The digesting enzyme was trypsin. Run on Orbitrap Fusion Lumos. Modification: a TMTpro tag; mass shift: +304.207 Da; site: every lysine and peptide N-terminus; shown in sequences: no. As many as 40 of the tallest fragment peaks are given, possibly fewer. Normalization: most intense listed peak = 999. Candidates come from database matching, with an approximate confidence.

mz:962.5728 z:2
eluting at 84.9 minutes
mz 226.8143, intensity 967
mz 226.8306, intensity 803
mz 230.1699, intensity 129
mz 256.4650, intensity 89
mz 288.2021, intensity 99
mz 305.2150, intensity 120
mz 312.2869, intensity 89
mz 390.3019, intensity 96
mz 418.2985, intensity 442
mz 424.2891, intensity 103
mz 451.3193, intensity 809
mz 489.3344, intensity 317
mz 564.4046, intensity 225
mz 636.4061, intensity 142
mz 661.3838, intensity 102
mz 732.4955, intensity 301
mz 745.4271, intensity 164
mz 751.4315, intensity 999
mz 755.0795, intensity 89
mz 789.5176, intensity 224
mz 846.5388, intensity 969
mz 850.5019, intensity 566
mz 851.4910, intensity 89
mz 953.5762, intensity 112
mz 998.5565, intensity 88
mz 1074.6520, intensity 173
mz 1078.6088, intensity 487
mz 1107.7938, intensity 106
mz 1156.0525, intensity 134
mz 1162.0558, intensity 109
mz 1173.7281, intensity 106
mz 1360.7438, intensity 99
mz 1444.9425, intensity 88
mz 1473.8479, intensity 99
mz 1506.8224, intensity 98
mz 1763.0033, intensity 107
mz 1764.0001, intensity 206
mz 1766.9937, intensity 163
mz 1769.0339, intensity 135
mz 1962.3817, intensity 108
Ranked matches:
* LAFDVIN[Deamidated]GGPALK [very high]
Elemental formula: C77[13C]14H148N16[15N]4O24 | Theoretical neutral mass: 1923.1326 Da | Explained intensity: 60% | Bond coverage: 10 of 12 | From protein: Putative membrane protein (Bd0152, Q6MRD6) | Species: Bdellovibrio bacteriovorus | Observed mass: 1923.131 Da | Order not fixed by the main ion series: I6-N7, P10-A11
Peaks accounted for:
m/z 305.2150: tag ion
m/z 390.3019: a1
m/z 418.2985: b1
m/z 451.3193: y1
m/z 489.3344: b2
m/z 564.4046: y2
m/z 636.4061: b3
m/z 732.4955: y4
m/z 751.4315: b4
m/z 789.5176: y5
m/z 846.5388: y6
m/z 850.5019: b5
m/z 953.5762: precursor-18^2
m/z 1074.6520: y8
m/z 1078.6088: b7
m/z 1173.7281: y9
m/z 1360.7438: b11